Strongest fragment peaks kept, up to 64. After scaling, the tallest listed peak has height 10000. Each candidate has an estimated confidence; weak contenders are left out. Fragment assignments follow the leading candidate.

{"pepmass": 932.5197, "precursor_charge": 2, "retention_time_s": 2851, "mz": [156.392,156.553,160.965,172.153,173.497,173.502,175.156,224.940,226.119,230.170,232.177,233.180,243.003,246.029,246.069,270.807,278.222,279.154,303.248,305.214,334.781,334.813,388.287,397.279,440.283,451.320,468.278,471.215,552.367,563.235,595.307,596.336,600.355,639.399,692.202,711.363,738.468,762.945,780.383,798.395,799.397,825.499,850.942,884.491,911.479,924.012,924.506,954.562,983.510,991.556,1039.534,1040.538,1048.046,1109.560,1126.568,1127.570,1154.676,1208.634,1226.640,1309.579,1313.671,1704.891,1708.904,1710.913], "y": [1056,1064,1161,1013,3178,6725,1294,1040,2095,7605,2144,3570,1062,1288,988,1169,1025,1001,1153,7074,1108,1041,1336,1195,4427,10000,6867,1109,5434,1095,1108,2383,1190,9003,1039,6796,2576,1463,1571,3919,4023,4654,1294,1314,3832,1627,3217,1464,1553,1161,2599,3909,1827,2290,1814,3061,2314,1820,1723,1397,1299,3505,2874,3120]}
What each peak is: y1 +K(tmtpro) at 451.320; y2 +T at 552.367; y3 +S at 639.399; y4 +V at 738.468; y5 +S at 825.499; b1 +(tmtpro)-Y at 468.278; b2 +Q at 596.336; b3 +D at 711.363; b4 +S at 798.395; b5 +L at 911.479; b6 +Q at 1039.534; b7 +S at 1126.568; b4-H2O at 780.383; a1 at 440.283; prec-NH3 2+ at 924.012; tag ion at 305.214; b4 isotope at 799.397; prec-NH3 2+ isotope at 924.506
First choice: (tmtpro)-YQDSLQSVSTK(tmtpro) [almost certain]
Mods: a TMTpro tag on the N-terminus and a TMTpro tag on K11; Matched intensity: 48%; Cleavages seen: 10 of 10; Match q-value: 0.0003; Species: Rattus norvegicus; Measured neutral mass: 1863.025 Da

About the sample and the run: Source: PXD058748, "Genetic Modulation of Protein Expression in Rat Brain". The origin of the sample is Rattus norvegicus. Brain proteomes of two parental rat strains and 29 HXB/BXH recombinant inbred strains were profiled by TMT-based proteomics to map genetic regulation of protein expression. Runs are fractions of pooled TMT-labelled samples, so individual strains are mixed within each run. The sample: material: whole brain. Proteolysis: trypsin. Note that the data were acquired on Orbitrap Fusion with HCD fragmentation.